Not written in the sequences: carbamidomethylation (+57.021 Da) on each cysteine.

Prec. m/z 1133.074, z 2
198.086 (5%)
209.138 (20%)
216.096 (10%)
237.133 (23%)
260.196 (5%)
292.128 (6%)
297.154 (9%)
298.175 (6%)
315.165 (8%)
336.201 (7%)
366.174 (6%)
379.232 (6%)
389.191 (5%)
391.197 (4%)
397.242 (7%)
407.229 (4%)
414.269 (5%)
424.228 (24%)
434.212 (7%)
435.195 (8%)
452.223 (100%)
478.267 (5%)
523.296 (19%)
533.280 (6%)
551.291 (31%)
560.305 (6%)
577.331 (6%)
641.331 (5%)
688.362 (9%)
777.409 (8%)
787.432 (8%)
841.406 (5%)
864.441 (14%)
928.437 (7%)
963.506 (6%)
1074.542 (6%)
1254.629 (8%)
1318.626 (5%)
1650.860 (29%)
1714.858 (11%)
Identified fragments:
| m/z | ion |
|---|---|
| 260.20 | y(2) |
| 407.23 | y(3) |
| 478.27 | y(4) |
| 641.33 | y(5) |
| 841.41 | y(7) |
| 928.44 | y(8) |
| 1318.63 | y(11) |
| 1714.86 | y(15) |
| 216.10 | b(2) |
| 315.17 | b(3) |
| 452.22 | b(4) |
| 551.29 | b(5) |
| 414.27 | y(4)-CH4SO |
| 577.33 | y(5)-CH4SO |
| 777.41 | y(7)-CH4SO |
| 864.44 | y(8)-CH4SO |
| 963.51 | y(9)-CH4SO |
| 1254.63 | y(11)-CH4SO |
| 1650.86 | y(15)-CH4SO |
| 198.09 | b(2)-H2O |
| 297.15 | b(3)-H2O |
| 434.21 | b(4)-H2O |
| 435.20 | b(4)-NH3 |
| 533.28 | b(5)-H2O |
| 424.23 | a(4) |
| 523.30 | a(5) |
| 209.14 | internal-VH-CO |
| 237.13 | internal-VH |
| 292.13 | internal-YQ |
| 298.18 | internal-PVT |
| 336.20 | internal-VHV |
| 391.20 | internal-VYQ |
| 397.24 | internal-VPVT |
| 560.31 | internal-PVTVY |
| 688.36 | internal-PVTVYQ |
Proposed sequence: NTVHVPVTVYQVSGE[+14.0157]YAM[+15.9949]IK (confidence 85%)
PTMs: methylation on E15 and oxidation on M18; Monoisotopic mass: 2264.1511 Da; Matched intensity: 93%; Protein: Delta-aminolevulinic acid dehydratase (Fjoh_0957, A5FLC6); Location: 269-288; Precursor neutral mass: 2264.133 Da; Order not fixed by the main ion series: N1-T2, P6-V9, Y10-V12, G14-E15, I19-K20

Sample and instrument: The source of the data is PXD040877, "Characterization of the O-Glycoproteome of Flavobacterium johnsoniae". Organism of origin: Flavobacterium johnsoniae UW101. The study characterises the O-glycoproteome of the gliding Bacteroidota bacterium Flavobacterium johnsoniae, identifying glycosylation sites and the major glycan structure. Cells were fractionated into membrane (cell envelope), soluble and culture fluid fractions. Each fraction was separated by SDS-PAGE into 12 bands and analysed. The digesting enzyme was trypsin. Spectrometer: Orbitrap Fusion Lumos.